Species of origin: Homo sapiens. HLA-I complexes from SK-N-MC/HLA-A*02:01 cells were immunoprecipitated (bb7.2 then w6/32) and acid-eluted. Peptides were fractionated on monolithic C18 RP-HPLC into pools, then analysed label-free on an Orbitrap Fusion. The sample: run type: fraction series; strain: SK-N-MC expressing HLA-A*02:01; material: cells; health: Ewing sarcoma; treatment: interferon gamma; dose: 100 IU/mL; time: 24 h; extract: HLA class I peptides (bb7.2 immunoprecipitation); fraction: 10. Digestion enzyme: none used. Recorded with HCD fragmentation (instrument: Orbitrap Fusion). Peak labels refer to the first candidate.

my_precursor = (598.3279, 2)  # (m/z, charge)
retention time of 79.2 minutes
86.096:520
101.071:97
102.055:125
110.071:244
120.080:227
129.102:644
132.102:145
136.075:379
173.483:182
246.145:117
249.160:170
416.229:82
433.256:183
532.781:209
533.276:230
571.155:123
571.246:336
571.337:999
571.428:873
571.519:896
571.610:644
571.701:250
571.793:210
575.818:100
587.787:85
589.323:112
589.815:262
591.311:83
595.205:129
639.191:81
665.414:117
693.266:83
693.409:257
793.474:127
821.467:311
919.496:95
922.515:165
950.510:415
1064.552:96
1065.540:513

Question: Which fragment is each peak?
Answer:
y1: 132.102
y2: 246.145
y7: 919.496
b3: 433.256
b5: 693.409
b6: 821.467
b7: 950.510
b8: 1064.552
b8++: 532.781
b3-NH3: 416.229
a2: 249.160
a5: 665.414
a6: 793.474
a7: 922.515
prec-H2O++: 589.323
prec-NH3++: 589.815
L/I immonium: 86.096
Q immonium: 101.071
E immonium: 102.055
F immonium: 120.080
Y immonium: 136.075

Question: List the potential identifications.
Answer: YLRLFQENL
Estimated probability: 0.99

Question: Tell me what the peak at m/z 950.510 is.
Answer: The signal at m/z 950.510 is annotated b7: the first 7 residues (YLRLFQE), charge 1+.

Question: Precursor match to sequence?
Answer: theoretical_mz=598.3271; error=+1.3 ppm.

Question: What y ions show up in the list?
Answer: y1, y2 and y7.

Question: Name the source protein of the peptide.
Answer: Pleckstrin homology domain-containing family M member 2 (PLEKHM2, Q8IWE5), residues 109 to 117.